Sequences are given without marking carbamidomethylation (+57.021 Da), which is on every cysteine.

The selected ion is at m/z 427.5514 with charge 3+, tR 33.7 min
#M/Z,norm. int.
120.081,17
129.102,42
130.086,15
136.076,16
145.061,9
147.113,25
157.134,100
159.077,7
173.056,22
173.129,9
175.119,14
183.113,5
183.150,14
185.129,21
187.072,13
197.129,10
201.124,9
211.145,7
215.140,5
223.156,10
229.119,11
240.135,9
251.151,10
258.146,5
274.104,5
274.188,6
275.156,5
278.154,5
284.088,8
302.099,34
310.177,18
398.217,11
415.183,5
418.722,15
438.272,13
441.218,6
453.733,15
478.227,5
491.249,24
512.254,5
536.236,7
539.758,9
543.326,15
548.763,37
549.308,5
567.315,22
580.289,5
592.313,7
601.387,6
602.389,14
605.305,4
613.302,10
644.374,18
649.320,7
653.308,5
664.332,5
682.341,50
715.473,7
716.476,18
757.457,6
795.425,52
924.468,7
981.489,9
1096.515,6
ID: ALDGELDEKYK (0.99)
Modifications: none | Calculated monoisotopic mass: 1279.6296 Da | Error: +2.2 ppm | Cleavages seen: 10 of 10 | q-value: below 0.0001 | Order not shown by the fragments: none
Fragment matches: 129.102 is y1-H2O; 130.086 is y1-NH3; 136.076 is imm(Y); 145.061 is DG-CO internal; 147.113 is y1; 157.134 is a2; 159.077 is GE-CO internal; 173.056 is DG internal; 185.129 is b2; 187.072 is GE internal; 201.124 is LD-CO internal; 229.119 is LD internal; 240.135 is EK-H2O internal; 258.146 is EK internal; 275.156 is y4-H2O²⁺; 284.088 is DGE-H2O internal; 302.099 is DGE internal; 310.177 is y2; 398.217 is y6²⁺; 415.183 is LDGE internal; 438.272 is y3; 453.733 is y7-H2O²⁺; 491.249 is y8²⁺; 536.236 is DEKY internal; 539.758 is y9-H2O²⁺; 548.763 is y9²⁺; 549.308 is y4-H2O; 567.315 is y4; 605.305 is y10²⁺; 664.332 is y5-H2O; 682.341 is y5; 795.425 is y6; 924.468 is y7; 981.489 is y8; 1096.515 is y9

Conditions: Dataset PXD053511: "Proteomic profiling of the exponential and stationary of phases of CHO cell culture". organism=Cricetulus griseus. Sample details: strain: CHO-K1GS (non-antibody producing); material: cell pellet; medium: CD FortiCHO with 4 mM L-glutamine; treatment: cycloheximide before harvest; dose: 100 µg/ml for 5 min; time: 96 h (exponential phase). Protease used: trypsin. Tandem mass spectra were obtained on Orbitrap Eclipse by means of HCD fragmentation.